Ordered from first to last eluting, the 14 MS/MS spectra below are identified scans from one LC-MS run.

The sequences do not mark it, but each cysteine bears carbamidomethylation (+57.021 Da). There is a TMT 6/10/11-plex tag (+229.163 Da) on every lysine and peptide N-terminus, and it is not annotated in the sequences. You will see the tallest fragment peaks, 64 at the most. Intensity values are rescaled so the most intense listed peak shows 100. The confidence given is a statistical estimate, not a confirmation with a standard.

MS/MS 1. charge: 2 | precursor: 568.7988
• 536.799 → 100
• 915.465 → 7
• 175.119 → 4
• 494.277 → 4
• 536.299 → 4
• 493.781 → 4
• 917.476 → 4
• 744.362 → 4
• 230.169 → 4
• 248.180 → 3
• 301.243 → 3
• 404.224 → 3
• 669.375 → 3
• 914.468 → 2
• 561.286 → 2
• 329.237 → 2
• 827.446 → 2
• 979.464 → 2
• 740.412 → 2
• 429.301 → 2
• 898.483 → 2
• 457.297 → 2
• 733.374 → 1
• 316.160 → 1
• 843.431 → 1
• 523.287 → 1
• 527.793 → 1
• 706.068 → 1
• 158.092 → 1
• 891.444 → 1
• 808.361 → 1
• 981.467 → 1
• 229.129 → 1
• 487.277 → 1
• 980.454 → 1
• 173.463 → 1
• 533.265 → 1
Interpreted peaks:
175.119  y1 +R
404.224  y4 +ASA
533.265  y5 +E
808.361  y7 +QM(ox)
329.237  b1 +V
457.297  b2 +Q
733.374  b4 +M(ox)E
891.444  b6 +AS
158.092  y1-NH3
229.129  y2-NH3
316.160  y3-NH3
744.362  y7-CH4SO
669.375  b4-CH4SO
740.412  b5-CH4SO
827.446  b6-CH4SO
898.483  b7-CH4SO
301.243  a1
429.301  a2
536.799  parent-CH4SO++
230.169  cleaved tag
Best hit: VQM(ox)EASAR
Estimated probability: 0.90

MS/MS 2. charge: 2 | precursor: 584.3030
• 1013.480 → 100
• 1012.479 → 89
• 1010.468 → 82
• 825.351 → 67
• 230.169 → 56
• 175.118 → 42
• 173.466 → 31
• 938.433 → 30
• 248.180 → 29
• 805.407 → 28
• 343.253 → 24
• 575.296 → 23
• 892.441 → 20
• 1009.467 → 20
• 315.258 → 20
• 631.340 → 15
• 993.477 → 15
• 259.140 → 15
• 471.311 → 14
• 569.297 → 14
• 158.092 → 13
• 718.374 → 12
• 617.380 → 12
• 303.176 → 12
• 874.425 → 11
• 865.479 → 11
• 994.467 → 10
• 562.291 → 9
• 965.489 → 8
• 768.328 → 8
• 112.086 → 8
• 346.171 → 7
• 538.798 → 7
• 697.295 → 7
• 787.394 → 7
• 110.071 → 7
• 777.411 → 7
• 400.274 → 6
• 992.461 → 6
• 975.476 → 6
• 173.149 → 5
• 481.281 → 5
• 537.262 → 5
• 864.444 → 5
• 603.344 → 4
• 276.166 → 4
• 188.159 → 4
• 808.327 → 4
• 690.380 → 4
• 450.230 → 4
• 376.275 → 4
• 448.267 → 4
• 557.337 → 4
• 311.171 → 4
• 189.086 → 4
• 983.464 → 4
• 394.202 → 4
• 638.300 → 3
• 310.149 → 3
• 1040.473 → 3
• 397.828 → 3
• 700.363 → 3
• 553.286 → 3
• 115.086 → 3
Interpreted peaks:
175.118  y1 +R
276.166  y2 +T
450.230  y4 +SS
537.262  y5 +S
697.295  y6 +C
768.328  y7 +A
825.351  y8 +G
343.253  b1 +L
400.274  b2 +G
471.311  b3 +A
631.340  b4 +C
718.374  b5 +S
805.407  b6 +S
892.441  b7 +S
993.477  b8 +T
158.092  y1-NH3
259.140  y2-NH3
346.171  y3-NH3
808.327  y8-NH3
700.363  b5-H2O
787.394  b6-H2O
874.425  b7-H2O
975.476  b8-H2O
315.258  a1
603.344  a4
690.380  a5
777.411  a6
864.444  a7
965.489  a8
575.296  parent-H2O++
112.086  imm R-NH3
230.169  cleaved tag
Best hit: LGACSSSTR
Estimated probability: 0.99

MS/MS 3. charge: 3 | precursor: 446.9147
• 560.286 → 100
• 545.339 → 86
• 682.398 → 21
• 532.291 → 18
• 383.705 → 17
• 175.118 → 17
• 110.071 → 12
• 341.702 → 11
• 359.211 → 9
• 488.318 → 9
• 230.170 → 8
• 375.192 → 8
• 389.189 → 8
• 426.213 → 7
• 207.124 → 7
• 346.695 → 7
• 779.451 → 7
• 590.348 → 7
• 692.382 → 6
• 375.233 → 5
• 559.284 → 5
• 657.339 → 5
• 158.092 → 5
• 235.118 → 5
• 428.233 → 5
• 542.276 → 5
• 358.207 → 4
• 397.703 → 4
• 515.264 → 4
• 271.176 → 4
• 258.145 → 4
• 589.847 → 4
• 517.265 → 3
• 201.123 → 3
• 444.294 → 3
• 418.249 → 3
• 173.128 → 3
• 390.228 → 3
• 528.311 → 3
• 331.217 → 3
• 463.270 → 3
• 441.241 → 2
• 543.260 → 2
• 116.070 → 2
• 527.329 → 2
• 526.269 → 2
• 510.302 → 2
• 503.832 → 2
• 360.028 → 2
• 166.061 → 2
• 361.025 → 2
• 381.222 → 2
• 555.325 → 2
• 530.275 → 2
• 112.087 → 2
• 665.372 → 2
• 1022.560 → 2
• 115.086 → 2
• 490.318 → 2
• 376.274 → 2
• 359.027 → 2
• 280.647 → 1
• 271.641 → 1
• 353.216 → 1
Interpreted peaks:
175.118  y1 +R
375.233  y3 +SL
488.318  y4 +L
545.339  y5 +G
682.398  y6 +H
341.702  y6++
779.451  y7 +P
390.228  y7++
359.211  b1 +E
560.286  b3 +SN
657.339  b4 +P
397.703  b5++ +H
426.213  b6++ +G
526.269  b8++ +LS
158.092  y1-NH3
271.176  y2-NH3
358.207  y3-NH3
527.329  y5-H2O
528.311  y5-NH3
665.372  y6-NH3
381.222  y7-H2O++
428.233  b2-H2O
542.276  b3-H2O
543.260  b3-NH3
389.189  b5-NH3++
517.265  b8-H2O++
331.217  a1
418.249  a2
532.291  a3
441.241  parent-NH3+++
173.128  int(LS-CO)
201.123  int(LS)
207.124  int(PH-CO)
235.118  int(PH)
258.145  int(GLS)
110.071  imm H
112.087  imm R-NH3
230.170  cleaved tag
Best hit: ESNPHGLSLR
Estimated probability: 0.99

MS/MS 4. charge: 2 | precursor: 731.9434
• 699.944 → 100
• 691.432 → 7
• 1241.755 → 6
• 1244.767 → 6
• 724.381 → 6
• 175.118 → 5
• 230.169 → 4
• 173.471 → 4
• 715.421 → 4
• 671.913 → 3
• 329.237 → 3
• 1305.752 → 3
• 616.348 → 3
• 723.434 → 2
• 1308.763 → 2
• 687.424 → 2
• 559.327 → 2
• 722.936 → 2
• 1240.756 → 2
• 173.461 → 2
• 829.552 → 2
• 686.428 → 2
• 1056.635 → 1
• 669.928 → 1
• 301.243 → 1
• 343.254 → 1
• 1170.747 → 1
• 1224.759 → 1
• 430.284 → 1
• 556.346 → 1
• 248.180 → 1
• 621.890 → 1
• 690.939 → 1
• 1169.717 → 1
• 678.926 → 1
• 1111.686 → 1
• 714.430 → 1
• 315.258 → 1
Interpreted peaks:
175.118  y1 +R
343.254  b1 +I
829.552  b3 +KE
1056.635  y8-CH4SO
1111.686  b7-CH4SO
315.258  a1
699.944  parent-CH4SO++
722.936  parent-H2O++
723.434  parent-NH3++
230.169  cleaved tag
Best hit: IKEGAAM(ox)IR
Estimated probability: 0.90

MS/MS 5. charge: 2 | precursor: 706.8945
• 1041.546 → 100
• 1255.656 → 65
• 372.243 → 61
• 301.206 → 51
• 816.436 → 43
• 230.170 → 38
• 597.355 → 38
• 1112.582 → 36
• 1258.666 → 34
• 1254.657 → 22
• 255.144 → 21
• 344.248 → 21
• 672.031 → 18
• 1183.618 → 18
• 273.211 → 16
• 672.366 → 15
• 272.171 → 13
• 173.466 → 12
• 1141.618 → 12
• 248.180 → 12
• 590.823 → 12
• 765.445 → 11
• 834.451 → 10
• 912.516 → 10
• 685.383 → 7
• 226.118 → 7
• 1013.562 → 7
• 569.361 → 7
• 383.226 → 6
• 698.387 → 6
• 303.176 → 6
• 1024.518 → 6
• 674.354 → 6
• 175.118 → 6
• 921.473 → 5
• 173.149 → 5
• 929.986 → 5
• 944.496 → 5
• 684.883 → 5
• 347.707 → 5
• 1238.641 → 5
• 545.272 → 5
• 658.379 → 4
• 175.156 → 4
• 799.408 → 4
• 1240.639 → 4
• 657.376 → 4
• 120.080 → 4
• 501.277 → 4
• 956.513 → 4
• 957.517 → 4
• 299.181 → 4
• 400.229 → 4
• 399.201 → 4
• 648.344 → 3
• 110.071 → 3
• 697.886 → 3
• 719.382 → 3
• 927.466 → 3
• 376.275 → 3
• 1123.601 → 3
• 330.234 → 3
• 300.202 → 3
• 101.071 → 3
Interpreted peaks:
175.118  y1 +R
272.171  y2 +P
400.229  y3 +Q
501.277  y4 +T
648.344  y5 +F
719.382  y6 +A
816.436  y7 +P
944.496  y8 +Q
1041.546  y9 +P
1112.582  y10 +A
301.206  b1 +A
372.243  b2 +A
597.355  b4 +PQ
765.445  b6 +PA
912.516  b7 +F
1013.562  b8 +T
1141.618  b9 +Q
255.144  y2-NH3
799.408  y7-NH3
927.466  y8-NH3
1024.518  y9-NH3
1123.601  b9-H2O
273.211  a1
344.248  a2
569.361  a4
697.886  parent-H2O++
698.387  parent-NH3++
226.118  int(PQ)
545.272  int(PAFTQ)
101.071  imm Q
120.080  imm F
230.170  cleaved tag
Best hit: AAPQPAFTQPR
Estimated probability: 0.99

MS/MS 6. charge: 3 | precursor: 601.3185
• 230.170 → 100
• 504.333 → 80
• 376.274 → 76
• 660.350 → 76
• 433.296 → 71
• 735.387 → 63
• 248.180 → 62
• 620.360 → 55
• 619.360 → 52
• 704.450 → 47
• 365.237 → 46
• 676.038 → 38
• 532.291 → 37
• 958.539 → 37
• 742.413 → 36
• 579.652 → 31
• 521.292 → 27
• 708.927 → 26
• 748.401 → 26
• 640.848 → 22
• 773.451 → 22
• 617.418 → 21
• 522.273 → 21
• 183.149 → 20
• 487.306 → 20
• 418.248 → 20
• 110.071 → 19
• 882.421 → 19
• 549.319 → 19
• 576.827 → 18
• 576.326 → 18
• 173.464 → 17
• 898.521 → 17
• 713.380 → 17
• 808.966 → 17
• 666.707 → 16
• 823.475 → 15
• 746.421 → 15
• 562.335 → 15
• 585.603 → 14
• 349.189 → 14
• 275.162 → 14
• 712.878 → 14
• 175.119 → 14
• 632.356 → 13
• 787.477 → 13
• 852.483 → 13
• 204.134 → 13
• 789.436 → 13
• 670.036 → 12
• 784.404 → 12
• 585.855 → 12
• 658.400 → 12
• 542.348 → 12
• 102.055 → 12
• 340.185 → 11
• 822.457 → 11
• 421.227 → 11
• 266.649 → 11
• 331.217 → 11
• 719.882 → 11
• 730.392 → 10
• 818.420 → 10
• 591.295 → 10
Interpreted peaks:
376.274  y1 +K
504.333  y2 +Q
617.418  y3 +L
704.450  y4 +S
521.292  b2 +QY
620.360  b3 +V
735.387  b4 +D
882.421  b5 +M(ox)
487.306  y2-NH3
818.420  b5-CH4SO
102.055  imm E
230.170  cleaved tag
Best hit: QYVDM(ox)SESLQK
Estimated probability: 0.99

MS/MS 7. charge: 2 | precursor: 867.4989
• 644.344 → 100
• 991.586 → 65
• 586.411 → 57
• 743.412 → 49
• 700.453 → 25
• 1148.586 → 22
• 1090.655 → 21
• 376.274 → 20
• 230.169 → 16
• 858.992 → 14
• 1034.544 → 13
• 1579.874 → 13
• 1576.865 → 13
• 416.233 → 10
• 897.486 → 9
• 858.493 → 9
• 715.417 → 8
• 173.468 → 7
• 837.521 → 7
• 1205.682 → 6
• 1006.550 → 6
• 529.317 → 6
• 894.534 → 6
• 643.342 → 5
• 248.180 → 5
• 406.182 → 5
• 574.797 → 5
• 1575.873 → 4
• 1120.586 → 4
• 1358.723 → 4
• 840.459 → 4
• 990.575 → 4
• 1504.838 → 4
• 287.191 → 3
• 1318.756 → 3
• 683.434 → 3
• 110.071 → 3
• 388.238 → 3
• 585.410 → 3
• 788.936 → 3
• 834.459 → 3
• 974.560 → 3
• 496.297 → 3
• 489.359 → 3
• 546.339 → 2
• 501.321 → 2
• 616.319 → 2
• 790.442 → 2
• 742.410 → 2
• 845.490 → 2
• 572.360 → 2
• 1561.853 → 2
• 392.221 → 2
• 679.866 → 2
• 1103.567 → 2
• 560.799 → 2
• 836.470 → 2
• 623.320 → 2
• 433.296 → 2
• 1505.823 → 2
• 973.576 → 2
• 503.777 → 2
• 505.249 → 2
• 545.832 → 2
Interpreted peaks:
376.274  y1 +K
489.359  y2 +L
586.411  y3 +P
700.453  y4 +N
894.534  y6 +GH
991.586  y7 +P
496.297  y7++
1090.655  y8 +V
545.832  y8++
1205.682  y9 +D
1318.756  y10 +L
287.191  b1 +G
416.233  b2 +E
529.317  b3 +L
644.344  b4 +D
743.412  b5 +V
840.459  b6 +P
897.486  b7 +G
1034.544  b8 +H
1148.586  b9 +N
574.797  b9++
623.320  b10++ +P
1358.723  b11 +L
679.866  b11++
683.434  y4-NH3
974.560  y7-NH3
388.238  a2
501.321  a3
715.417  a5
1006.550  a8
1120.586  a9
858.493  parent-H2O++
858.992  parent-NH3++
406.182  int(PGHN)
616.319  int(PGHNPL)
110.071  imm H
230.169  cleaved tag
Best hit: GELDVPGHNPLK
Estimated probability: 0.99

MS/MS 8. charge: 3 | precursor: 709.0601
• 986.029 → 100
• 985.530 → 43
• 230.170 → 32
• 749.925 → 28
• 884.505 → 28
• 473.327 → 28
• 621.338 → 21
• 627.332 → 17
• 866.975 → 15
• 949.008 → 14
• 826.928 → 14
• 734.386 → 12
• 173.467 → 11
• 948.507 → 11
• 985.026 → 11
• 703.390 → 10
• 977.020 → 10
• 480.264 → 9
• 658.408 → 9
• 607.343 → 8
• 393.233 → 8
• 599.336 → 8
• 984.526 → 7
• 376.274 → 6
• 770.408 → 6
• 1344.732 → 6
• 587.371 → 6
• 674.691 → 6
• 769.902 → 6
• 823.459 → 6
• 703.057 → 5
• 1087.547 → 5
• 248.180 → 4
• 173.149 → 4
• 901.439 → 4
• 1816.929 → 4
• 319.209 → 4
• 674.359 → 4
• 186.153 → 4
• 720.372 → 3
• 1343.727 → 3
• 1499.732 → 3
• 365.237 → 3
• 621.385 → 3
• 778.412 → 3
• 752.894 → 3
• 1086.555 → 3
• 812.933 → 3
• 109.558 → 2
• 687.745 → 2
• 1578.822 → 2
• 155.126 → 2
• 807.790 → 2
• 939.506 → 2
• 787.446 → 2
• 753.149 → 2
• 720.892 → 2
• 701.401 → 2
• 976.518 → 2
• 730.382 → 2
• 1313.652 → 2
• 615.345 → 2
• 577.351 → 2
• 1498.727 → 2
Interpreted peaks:
376.274  y1 +K
473.327  y2 +P
587.371  y3 +N
658.408  y4 +A
787.446  y5 +E
884.505  y6 +P
621.385  y7++ +K
701.401  y8++ +C
749.925  y9++ +P
823.459  y10++ +F
866.975  y11++ +S
393.233  b1 +Y
480.264  b2 +S
627.332  b3 +F
621.338  b6++ +PCK
734.386  b8++ +PE
769.902  b9++ +A
826.928  b10++ +N
365.237  a1
599.336  a3
703.057  parent-H2O+++
703.390  parent-NH3+++
615.345  int(PCK)
230.170  cleaved tag
770.408  b9++ isotope
Best hit: YSFPCKPEANPK
Estimated probability: 0.99

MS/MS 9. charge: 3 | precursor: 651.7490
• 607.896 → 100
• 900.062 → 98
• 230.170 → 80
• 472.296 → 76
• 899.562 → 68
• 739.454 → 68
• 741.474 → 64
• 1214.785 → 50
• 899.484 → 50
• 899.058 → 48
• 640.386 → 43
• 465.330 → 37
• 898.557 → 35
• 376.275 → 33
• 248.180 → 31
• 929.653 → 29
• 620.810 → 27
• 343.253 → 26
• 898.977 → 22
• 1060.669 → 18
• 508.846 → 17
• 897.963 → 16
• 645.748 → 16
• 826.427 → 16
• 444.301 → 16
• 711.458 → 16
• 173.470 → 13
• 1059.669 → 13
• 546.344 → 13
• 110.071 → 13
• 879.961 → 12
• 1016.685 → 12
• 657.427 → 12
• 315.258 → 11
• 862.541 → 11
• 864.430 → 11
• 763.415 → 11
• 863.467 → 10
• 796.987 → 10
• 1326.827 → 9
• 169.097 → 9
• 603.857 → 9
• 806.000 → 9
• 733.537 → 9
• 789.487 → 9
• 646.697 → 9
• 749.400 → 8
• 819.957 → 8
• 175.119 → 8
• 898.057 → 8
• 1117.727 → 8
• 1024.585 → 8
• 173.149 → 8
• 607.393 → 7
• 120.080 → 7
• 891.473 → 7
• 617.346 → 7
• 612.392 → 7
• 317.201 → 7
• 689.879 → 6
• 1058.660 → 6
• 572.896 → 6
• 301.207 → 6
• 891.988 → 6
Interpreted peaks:
376.275  y1 +K
733.537  y2 +K
929.653  y4 +PV
465.330  y4++
1016.685  y5 +S
508.846  y5++
1117.727  y6 +T
1214.785  y7 +P
607.896  y7++
657.427  y8++ +V
741.474  y10++ +PA
806.000  y11++ +E
343.253  b1 +L
472.296  b2 +E
640.386  b4 +PA
739.454  b5 +V
1024.585  b8 +PTS
789.487  b11++ +PVK
796.987  y11-H2O++
315.258  a1
444.301  a2
612.392  a4
711.458  a5
645.748  parent-H2O+++
169.097  int(PA)
230.170  cleaved tag
Best hit: LEPAVPTSPVKK
Estimated probability: 0.99

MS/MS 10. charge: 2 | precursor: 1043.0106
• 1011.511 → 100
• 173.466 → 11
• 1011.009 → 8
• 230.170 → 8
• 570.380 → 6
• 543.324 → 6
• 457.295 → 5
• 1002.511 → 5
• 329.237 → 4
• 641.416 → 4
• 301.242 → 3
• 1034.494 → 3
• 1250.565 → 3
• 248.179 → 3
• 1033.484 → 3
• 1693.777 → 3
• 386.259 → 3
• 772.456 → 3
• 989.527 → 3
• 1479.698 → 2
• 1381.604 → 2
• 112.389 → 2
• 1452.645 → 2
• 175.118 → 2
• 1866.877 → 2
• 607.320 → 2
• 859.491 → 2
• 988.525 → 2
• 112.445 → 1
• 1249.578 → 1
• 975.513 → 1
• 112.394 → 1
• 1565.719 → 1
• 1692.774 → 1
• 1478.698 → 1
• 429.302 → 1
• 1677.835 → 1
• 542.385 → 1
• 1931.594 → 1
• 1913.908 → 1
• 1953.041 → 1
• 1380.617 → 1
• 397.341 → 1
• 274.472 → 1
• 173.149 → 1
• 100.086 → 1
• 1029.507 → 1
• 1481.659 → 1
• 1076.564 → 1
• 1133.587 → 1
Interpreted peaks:
175.118  y1 +R
607.320  y5
329.237  b1 +V
386.259  b2 +G
457.295  b3 +A
570.380  b4 +L
641.416  b5 +A
772.456  b6 +M
859.491  b7 +S
988.525  b8 +E
1478.698  b14
543.324  y5-CH4SO
1033.484  y11-CH4SO
1692.774  y18-CH4SO
301.242  a1
429.302  a3
542.385  a4
1011.009  parent-CH4SO++
1034.494  parent-NH3++
230.170  cleaved tag
Best hit: VGALAMSESGSGSDVVSM(ox)R
Estimated probability: 0.99

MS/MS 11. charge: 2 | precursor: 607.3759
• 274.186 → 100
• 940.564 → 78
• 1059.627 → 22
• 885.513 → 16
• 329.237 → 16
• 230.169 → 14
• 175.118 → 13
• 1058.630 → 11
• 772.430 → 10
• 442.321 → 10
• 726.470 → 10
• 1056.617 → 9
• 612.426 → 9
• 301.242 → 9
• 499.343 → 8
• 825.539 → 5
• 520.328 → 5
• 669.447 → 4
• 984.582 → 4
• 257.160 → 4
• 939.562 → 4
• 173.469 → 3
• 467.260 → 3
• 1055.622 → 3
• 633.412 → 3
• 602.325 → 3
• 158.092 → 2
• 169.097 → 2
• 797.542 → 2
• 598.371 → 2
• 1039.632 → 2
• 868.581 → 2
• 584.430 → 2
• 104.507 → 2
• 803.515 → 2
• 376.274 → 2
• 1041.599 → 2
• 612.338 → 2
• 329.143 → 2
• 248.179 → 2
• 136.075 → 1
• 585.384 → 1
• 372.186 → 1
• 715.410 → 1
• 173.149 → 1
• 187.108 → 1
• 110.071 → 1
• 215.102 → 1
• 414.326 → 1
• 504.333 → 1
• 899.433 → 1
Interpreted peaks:
175.118  y1 +R
274.186  y2 +V
602.325  y6
715.410  y7 +L
772.430  y8 +G
885.513  y9 +L
329.237  b1 +V
442.321  b2 +L
499.343  b3 +G
612.426  b4 +L
669.447  b5 +G
726.470  b6 +G
825.539  b7 +V
940.564  b8 +D
1039.632  b9 +V
158.092  y1-NH3
257.160  y2-NH3
372.186  y3-NH3
301.242  a1
414.326  a2
584.430  a4
797.542  a7
598.371  parent-H2O++
187.108  int(VD-CO)
215.102  int(VD)
329.143  int(GGVD)
230.169  cleaved tag
Best hit: VLGLGGVDVR
Estimated probability: 0.99

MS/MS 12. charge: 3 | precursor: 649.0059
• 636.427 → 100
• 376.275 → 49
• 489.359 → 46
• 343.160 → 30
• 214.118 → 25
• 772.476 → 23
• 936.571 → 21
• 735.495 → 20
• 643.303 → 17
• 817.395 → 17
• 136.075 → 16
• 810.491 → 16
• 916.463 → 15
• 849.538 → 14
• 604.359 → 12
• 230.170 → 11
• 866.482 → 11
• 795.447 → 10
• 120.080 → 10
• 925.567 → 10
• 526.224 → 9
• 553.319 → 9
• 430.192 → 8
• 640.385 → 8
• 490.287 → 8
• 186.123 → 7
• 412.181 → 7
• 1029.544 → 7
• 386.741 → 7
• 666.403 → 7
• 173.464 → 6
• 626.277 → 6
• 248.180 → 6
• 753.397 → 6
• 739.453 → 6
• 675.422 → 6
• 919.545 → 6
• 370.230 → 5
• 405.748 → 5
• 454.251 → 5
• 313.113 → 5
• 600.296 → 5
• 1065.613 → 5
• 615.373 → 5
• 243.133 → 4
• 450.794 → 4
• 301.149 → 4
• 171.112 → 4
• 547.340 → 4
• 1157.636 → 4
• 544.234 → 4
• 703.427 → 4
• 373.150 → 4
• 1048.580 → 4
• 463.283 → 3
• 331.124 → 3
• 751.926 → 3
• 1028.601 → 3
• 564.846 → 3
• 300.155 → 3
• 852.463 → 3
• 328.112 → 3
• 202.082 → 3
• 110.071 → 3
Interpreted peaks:
454.251  y4
553.319  y5 +V
666.403  y6 +I
795.447  y7 +E
866.482  y8 +A
1029.544  y9 +Y
490.287  b2 +M(ox)I
817.395  b5 +PDD
916.463  b6 +V
753.397  b5-CH4SO
852.463  b6-CH4SO
110.071  imm H
136.075  imm Y
230.170  cleaved tag
Best hit: M(ox)IPDDVYAEIVAHAR
Estimated probability: 0.99

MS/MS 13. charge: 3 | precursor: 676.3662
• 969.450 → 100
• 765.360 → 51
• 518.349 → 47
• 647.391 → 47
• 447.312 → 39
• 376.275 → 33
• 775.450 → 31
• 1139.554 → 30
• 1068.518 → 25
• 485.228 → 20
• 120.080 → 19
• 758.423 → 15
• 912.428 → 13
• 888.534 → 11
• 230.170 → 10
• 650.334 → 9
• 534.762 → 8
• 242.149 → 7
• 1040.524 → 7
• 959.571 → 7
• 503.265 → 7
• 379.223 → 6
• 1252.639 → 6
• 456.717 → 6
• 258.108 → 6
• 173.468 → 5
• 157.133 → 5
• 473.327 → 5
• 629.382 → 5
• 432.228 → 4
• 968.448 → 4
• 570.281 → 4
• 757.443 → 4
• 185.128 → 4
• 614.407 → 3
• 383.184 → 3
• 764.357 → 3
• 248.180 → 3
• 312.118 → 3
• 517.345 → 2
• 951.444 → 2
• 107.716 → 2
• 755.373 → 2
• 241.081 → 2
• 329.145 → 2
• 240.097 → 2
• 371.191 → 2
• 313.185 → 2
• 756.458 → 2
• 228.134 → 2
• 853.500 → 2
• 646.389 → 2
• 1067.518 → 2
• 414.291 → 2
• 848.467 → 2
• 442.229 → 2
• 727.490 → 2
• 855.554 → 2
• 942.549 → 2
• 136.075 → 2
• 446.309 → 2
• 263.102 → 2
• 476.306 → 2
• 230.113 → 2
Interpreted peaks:
376.275  y1 +K
447.312  y2 +A
518.349  y3 +A
647.391  y4 +E
775.450  y5 +Q
888.534  y6 +L
959.571  y7 +A
432.228  b2 +SD
503.265  b3 +A
650.334  b4 +F
765.360  b5 +D
912.428  b6 +F
969.450  b7 +G
1068.518  b8 +V
1139.554  b9 +A
1252.639  b10 +L
629.382  y4-H2O
757.443  y5-H2O
758.423  y5-NH3
379.223  y5-H2O++
942.549  y7-NH3
951.444  b7-H2O
1040.524  a8
157.133  int(AL-CO)
185.128  int(AL)
228.134  int(GVA)
230.113  int(QE-CO)
240.097  int(QE-H2O)
242.149  int(LQ)
258.108  int(QE)
263.102  int(FD)
313.185  int(ALQ)
329.145  int(QEA)
371.191  int(LQE)
442.229  int(ALQE)
120.080  imm F
230.170  cleaved tag
Best hit: SDAFDFGVALQEAAK
Estimated probability: 0.99

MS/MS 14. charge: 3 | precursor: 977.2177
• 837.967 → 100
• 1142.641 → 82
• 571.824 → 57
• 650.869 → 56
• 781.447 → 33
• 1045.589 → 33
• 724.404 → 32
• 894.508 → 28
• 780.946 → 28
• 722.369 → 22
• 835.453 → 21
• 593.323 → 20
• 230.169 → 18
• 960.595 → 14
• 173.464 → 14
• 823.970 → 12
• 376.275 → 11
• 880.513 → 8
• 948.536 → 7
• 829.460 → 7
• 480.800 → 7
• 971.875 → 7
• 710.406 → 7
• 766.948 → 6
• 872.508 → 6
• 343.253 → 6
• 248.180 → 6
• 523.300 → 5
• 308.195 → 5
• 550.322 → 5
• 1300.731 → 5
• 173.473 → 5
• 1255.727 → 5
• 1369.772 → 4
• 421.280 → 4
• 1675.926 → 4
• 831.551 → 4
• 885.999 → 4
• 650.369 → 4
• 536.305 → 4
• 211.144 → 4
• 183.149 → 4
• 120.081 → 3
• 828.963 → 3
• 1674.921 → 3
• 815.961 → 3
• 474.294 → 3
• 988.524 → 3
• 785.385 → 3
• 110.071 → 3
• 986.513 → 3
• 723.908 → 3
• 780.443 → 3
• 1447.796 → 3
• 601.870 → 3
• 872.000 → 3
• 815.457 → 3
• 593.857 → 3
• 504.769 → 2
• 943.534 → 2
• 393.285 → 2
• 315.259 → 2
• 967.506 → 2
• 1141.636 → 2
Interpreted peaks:
376.275  y1 +K
536.305  y2 +C
593.323  y3 +G
722.369  y4 +E
835.453  y5 +L
948.536  y6 +L
1045.589  y7 +P
523.300  y7++
1142.641  y8 +P
571.824  y8++
1255.727  y9 +L
1369.772  y10 +N
815.457  y12++ +FL
343.253  b1 +L
474.294  b2 +M
831.551  b3 +K
960.595  b4 +E
480.800  b4++
1300.731  b7 +PQD
650.869  b7++
1447.796  b8 +F
724.404  b8++
780.946  b9++ +L
1674.921  b10 +N
837.967  b10++
894.508  b11++ +L
828.963  b10-H2O++
829.460  b10-NH3++
885.999  b11-NH3++
315.259  a1
183.149  int(LP-CO)
211.144  int(LP)
308.195  int(LPP)
421.280  int(LPPL)
550.322  int(PPLLE)
120.081  imm F
230.169  cleaved tag
781.447  b9++ isotope
815.961  y12++ isotope
1675.926  b10 isotope
Best hit: LMKEPQDFLNLPPLLEGCK
Estimated probability: 0.99

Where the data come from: Species of origin: Thermochaetoides thermophila. Mycelium ground in liquid nitrogen, phenol extraction, trypsin digestion, TMT-10plex labelling, high-pH reversed-phase fractionation; HILIC glycopeptide enrichment with PNGase F deglycosylation; nanoLC-MS/MS data-dependent acquisition on Orbitrap. The sample: strain: CGMCC 3.17990; material: mycelium; medium: CCM medium; time: 3 days growth; temperature: 30, 50 and 55 °C mixed in one TMT set; fraction: 17. Protein cleavage by trypsin. Acquisition: HCD on Q Exactive Plus.